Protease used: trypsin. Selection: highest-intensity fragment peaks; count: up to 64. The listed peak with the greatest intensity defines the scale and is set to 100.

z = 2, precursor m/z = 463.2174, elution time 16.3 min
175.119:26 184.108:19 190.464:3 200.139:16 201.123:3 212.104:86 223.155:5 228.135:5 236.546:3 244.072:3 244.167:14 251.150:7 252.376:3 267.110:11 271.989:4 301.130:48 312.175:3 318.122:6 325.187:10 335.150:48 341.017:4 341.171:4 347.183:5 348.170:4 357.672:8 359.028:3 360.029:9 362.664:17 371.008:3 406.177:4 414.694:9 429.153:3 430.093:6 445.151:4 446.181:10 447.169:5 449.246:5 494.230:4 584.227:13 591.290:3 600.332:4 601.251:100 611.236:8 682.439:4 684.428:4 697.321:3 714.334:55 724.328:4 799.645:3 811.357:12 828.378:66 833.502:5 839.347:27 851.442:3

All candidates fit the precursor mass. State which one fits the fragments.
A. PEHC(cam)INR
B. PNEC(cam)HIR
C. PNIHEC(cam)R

(C)

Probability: 0.98
What each peak is:
175.119	y1
184.108	a2
200.139	NI-CO internal
212.104	b2
223.155	IH-CO internal
228.135	NI internal
251.150	IH internal
267.110	HE internal
301.130	y4(2+)
318.122	y2-NH3
325.187	b3
335.150	y2
357.672	y5(2+)
406.177	y6-NH3(2+)
414.694	y6(2+)
446.181	y3-H2O
447.169	y3-NH3
584.227	y4-NH3
591.290	b5
601.251	y4
714.334	y5
811.357	y6-NH3
828.378	y6